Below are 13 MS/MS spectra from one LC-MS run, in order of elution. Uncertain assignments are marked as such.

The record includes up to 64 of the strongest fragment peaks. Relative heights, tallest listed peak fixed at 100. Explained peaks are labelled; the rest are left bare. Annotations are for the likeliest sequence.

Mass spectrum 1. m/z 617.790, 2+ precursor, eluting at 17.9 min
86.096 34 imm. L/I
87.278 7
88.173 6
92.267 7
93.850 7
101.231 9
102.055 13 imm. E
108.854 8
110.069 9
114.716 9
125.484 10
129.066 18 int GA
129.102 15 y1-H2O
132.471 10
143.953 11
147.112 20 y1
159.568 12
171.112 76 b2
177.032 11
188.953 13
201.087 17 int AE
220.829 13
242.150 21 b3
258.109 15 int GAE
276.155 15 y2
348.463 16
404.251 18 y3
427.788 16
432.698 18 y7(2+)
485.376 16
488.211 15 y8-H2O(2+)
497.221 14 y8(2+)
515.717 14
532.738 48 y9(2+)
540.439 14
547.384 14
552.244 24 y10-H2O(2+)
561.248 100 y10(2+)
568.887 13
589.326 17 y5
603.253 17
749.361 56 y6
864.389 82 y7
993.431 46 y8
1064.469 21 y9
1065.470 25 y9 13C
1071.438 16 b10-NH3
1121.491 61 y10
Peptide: LGAEDC(cam)ANKEK - 99%
Formula: C49H83N15O20S
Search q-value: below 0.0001

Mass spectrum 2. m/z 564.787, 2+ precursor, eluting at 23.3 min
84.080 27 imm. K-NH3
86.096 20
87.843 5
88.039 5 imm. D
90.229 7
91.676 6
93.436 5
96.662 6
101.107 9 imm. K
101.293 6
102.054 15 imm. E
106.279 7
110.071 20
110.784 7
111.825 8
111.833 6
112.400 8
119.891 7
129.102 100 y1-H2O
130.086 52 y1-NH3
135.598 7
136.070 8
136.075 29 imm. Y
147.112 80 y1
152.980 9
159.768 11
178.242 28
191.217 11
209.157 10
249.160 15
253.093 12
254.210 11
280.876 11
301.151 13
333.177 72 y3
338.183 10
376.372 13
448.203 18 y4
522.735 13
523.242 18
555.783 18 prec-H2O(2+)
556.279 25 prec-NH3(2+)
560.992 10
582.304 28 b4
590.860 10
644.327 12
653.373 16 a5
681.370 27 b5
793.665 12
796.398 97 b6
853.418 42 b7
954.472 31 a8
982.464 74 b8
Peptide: RYYVVDGEK - 99%
Formula: C51H77N13O16
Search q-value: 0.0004

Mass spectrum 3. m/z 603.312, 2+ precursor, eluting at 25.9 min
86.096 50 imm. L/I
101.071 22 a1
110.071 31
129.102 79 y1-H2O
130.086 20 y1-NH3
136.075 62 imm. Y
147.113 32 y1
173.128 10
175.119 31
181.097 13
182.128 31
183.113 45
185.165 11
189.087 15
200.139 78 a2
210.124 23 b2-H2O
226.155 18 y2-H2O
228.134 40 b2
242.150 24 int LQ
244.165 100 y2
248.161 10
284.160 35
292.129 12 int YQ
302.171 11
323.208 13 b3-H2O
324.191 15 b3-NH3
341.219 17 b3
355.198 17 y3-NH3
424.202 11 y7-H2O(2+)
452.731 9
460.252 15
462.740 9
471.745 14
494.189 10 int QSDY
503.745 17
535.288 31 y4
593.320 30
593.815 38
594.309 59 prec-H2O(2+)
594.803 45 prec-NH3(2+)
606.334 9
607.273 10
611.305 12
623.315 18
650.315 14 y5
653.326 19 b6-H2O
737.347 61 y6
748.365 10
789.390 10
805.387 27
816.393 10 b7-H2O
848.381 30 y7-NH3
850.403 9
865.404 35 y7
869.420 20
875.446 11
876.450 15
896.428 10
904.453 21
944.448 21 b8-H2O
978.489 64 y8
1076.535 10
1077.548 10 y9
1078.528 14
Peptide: QVLQSDYQPK - 99%
Formula: C53H84N14O18
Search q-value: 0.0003
Looks chimeric with: STLVGHDTFTK, 2+, precursor 603.31. Ions: b2 189.087, y2 248.161, b3 302.171, y5 611.305, y6 748.365, y7 805.387, y8 904.453

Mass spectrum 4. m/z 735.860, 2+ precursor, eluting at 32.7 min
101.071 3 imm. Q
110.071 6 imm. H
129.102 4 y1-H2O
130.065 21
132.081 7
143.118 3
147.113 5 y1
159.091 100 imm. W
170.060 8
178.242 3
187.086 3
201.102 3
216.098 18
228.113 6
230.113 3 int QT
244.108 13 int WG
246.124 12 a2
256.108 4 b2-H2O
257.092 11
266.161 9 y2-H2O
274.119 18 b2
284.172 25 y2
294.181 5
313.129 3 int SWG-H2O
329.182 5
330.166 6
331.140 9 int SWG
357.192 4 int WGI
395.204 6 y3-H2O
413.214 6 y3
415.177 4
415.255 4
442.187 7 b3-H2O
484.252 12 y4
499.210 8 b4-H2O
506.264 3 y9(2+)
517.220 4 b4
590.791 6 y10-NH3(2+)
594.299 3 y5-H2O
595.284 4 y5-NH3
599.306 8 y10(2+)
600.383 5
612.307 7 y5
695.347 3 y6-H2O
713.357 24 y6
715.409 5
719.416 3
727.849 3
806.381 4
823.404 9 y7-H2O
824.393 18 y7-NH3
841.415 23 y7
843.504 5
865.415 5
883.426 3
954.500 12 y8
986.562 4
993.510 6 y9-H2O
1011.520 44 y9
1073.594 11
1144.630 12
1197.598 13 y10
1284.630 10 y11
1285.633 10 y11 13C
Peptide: WSWGIQTQAEHK - 99%
Formula: C67H95N19O19
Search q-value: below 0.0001

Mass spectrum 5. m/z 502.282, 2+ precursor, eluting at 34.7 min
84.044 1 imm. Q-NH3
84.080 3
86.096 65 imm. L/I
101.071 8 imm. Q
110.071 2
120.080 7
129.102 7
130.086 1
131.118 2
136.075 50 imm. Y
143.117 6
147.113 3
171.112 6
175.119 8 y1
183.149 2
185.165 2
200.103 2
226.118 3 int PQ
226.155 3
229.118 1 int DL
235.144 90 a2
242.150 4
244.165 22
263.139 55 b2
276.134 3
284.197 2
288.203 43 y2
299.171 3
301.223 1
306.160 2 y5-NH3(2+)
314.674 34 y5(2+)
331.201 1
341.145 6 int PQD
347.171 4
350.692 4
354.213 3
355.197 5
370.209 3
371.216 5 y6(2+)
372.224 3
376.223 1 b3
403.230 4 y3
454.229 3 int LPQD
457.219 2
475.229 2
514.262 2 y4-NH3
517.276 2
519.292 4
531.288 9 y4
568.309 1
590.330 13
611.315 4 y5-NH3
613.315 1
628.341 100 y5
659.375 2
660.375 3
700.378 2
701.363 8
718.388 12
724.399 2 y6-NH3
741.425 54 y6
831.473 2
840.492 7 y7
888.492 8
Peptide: YVLPQDLR - 99%
Formula: C46H74N12O13
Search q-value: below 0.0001
Looks chimeric with: LGIQAFQPK, 2+, precursor 501.29. Ions: y1 147.113, b2 171.112, y2 244.165, b3 284.197, y3 372.224, y4 519.292, y5 590.330, y6 718.388, y7 831.473, y8 888.492

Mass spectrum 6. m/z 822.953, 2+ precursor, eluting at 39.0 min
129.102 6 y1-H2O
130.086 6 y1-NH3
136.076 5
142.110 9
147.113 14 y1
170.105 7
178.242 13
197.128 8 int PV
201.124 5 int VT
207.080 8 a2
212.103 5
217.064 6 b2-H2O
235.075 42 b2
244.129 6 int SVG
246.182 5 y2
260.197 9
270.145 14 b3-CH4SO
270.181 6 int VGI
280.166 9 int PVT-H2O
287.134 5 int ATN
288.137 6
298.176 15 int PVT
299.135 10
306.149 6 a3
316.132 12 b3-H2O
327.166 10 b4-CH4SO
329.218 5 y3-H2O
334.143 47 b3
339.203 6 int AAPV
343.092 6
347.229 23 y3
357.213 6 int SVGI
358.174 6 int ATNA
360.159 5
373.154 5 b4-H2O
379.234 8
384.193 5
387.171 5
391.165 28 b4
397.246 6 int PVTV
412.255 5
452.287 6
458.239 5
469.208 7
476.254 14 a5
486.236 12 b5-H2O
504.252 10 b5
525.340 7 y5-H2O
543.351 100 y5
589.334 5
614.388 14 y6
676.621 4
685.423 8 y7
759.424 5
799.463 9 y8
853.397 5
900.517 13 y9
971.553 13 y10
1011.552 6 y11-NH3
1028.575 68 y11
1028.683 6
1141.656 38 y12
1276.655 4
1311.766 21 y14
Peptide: M(ox)SVGILGATNAAPVTVK - 99%
Formula: C71H125N19O23S
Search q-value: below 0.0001

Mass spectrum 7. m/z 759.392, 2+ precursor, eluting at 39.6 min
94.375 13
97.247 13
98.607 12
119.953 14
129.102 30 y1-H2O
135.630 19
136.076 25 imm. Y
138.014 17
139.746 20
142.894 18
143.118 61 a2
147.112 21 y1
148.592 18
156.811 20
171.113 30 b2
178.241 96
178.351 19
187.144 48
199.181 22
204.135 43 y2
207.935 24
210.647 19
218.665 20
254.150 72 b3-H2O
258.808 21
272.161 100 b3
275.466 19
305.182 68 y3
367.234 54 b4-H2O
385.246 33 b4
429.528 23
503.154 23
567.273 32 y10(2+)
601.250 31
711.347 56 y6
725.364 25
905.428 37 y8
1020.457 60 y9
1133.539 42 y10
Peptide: GITILDGHGWYTGK - 99%
Formula: C70H104N18O20
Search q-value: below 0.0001

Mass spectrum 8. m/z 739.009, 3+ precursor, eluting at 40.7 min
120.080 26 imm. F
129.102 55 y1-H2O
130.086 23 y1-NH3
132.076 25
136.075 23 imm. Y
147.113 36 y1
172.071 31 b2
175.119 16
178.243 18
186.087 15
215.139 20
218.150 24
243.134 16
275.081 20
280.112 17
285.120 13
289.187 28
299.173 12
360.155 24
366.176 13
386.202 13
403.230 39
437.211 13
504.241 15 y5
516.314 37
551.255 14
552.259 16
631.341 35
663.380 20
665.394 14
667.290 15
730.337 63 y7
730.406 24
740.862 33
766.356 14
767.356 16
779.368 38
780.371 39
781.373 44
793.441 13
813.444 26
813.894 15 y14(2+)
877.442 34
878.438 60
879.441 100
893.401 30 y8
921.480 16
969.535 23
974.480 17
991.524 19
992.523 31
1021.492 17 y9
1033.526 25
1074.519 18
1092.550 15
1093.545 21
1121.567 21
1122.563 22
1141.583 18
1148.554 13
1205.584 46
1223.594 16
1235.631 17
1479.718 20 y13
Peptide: NGGTVC(cam)FPFDVKYPEGQGDK - 90%
Formula: C98H143N25O32S
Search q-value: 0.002
Looks chimeric with: LGEHNIDVLEGNEQFINAAK, 3+, precursor 737.71. Ions: y2 218.150, y3 289.187, y4 403.230, b4 437.211, y5 516.314, b5 551.255, y6 663.380, b7 779.368, b8 878.438, b9 991.524

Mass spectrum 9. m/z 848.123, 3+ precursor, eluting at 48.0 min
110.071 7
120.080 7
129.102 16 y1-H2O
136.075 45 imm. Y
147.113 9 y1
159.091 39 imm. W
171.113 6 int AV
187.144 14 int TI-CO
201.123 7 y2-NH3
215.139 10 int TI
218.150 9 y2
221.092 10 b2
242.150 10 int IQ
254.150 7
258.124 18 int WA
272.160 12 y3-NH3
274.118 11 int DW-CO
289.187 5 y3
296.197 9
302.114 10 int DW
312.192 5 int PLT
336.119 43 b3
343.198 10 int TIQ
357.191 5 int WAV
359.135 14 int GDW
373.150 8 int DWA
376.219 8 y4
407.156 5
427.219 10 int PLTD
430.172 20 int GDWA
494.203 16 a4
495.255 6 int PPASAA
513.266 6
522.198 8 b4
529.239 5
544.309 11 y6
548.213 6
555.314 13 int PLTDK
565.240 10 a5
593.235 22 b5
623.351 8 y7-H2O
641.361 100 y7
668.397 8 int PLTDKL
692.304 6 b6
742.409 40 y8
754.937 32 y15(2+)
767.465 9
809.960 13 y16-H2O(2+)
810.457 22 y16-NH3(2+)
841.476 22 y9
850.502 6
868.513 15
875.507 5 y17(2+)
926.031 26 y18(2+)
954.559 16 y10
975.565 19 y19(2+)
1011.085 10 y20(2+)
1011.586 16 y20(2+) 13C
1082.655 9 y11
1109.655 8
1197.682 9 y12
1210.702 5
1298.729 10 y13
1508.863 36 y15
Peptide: YGDWAVTIQPLTDKLVTPPASAAK - 99%
Formula: C117H184N28O35
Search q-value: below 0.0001

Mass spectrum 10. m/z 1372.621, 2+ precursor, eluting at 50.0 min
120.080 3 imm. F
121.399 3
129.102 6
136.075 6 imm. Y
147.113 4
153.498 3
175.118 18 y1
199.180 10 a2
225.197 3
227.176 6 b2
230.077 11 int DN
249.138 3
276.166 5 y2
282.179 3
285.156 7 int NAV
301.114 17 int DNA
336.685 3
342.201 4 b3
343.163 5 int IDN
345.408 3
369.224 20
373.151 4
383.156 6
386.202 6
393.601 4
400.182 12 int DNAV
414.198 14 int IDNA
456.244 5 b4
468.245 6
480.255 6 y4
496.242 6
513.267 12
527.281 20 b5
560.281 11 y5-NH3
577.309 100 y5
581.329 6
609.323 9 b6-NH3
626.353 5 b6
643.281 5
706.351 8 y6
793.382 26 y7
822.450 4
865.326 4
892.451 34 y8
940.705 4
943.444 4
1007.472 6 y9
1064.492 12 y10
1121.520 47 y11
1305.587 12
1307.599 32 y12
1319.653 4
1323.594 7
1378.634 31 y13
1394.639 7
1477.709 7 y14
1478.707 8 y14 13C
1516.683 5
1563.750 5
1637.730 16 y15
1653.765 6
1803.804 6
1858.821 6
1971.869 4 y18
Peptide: IIDNAVM(ox)NGYC(cam)VAWGGDVSEPGFTR - 99%
Formula: C119H178N32O39S2
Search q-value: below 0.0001

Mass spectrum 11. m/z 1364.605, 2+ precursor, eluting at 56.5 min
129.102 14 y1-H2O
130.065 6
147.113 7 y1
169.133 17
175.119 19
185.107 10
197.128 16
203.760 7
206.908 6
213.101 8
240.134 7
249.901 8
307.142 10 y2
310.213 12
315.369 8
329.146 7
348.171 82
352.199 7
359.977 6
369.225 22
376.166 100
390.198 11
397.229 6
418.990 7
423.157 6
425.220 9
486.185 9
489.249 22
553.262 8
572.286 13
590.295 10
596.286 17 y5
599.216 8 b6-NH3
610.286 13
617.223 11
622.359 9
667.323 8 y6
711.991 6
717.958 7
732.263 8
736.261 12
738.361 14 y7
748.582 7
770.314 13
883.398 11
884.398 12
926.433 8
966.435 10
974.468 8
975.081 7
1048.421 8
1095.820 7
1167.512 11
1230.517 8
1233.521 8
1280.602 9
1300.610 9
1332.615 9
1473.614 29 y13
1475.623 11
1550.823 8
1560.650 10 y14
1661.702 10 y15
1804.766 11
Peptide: NGESPMPVIAATSPTDC(cam)FDAAFAAC(cam)K - 90%
Formula: C116H178N30O40S3
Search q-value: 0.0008

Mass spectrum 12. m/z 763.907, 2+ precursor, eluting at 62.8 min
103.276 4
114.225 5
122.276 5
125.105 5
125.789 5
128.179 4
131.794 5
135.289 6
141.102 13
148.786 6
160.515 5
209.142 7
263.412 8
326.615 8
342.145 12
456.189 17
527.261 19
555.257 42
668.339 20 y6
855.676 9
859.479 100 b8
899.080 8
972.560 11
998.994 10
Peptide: KIKGGDLM(ox)M(ox)FIGGK - 60%; alternatively something unlisted - 40%

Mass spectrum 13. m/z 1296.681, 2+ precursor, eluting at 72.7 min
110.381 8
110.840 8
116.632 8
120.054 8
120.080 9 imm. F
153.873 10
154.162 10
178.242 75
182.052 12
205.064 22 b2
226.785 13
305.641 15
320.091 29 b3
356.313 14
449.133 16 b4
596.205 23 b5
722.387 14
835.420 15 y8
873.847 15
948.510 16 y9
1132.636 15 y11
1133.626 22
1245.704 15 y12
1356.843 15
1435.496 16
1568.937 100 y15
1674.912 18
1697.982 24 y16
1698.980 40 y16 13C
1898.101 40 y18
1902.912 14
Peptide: M(ox)GDEFVSIEPLLLALLTVNSTASR - 90%
Formula: C114H190N28O38S
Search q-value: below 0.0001

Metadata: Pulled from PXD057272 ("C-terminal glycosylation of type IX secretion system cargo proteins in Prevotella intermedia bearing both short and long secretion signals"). The sample originates from Prevotella intermedia ATCC 25611 = DSM 20706. The sample: strain: ATCC 25611; medium: brain-heart infusion and tryptic soy broth with hemin, vitamin K and cysteine; time: 24 h growth. Enzyme: trypsin. The peptides were measured on Orbitrap Fusion Lumos.